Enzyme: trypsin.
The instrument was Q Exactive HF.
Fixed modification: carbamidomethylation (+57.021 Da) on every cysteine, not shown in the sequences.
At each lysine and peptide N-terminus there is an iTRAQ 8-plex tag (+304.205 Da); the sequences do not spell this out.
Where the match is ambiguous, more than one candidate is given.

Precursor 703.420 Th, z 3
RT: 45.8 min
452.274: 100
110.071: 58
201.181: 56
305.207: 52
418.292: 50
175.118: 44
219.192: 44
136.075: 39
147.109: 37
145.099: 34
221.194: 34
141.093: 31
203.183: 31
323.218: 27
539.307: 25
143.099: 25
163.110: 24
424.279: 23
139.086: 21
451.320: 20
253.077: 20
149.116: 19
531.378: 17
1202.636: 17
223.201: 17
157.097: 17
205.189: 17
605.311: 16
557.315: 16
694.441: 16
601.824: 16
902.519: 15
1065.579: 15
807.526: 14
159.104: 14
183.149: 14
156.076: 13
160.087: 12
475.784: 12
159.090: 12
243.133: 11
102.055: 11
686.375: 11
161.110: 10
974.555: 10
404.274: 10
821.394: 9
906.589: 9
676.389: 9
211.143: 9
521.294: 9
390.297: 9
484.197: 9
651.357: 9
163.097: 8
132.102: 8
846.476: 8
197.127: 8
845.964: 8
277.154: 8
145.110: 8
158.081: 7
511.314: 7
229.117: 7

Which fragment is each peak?
y1+ +R 175.12
y5++ 475.78
y6+ +D 1065.58
y7+ +H 1202.64
y7++ 601.82
y8++ +V 651.36
y11++ +IYL 845.96
b1+ +I 418.29
b2+ +I 531.38
b3+ +Y 694.44
b4+ +L 807.53
b5+ +V 906.59
a1+ 390.30
E immonium 102.06
H immonium 110.07
Y immonium 136.08

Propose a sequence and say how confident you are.
IIYLVHDEVKDR (0.90)